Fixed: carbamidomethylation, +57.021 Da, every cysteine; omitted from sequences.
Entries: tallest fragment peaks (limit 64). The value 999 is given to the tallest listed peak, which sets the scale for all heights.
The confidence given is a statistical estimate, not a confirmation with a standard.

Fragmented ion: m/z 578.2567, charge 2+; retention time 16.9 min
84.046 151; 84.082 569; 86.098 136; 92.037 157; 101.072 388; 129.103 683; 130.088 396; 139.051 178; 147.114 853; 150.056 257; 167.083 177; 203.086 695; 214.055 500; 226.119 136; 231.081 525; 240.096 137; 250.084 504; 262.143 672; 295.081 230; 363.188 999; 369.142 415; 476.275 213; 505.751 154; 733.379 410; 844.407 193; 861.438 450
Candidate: M(ox)M(ox)QEQITDK (confidence 99%)
Mods: oxidation on M1 and oxidation on M2 | Formula: C45H78N12O19S2 | Theoretical neutral mass: 1154.4948 Da | Mass error: +3.5 ppm | Matched intensity: 67% | Bond coverage: 6 of 8 | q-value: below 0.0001 | From protein: Pre-mRNA-splicing factor CWC22 homolog (CWC22, Q9HCG8) | Position in protein: 141-149 | Organism: Homo sapiens | Stretches of unproven order: E4-Q5
Annotation: 84.046 (E-H2O immonium), 84.082 (K-NH3 immonium), 86.098 (L/I immonium), 101.072 (Q immonium), 129.103 (y1-H2O), 130.088 (y1-NH3), 147.114 (y1), 231.081 (b2-CH4SO), 262.143 (y2), 295.081 (b2), 363.188 (y3), 476.275 (y4), 733.379 (y6), 844.407 (y7-NH3), 861.438 (y7)

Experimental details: Sample species: Homo sapiens. Proteins were digested with trypsin. For these measurements the instrument was Q Exactive and fragmentation was done by HCD.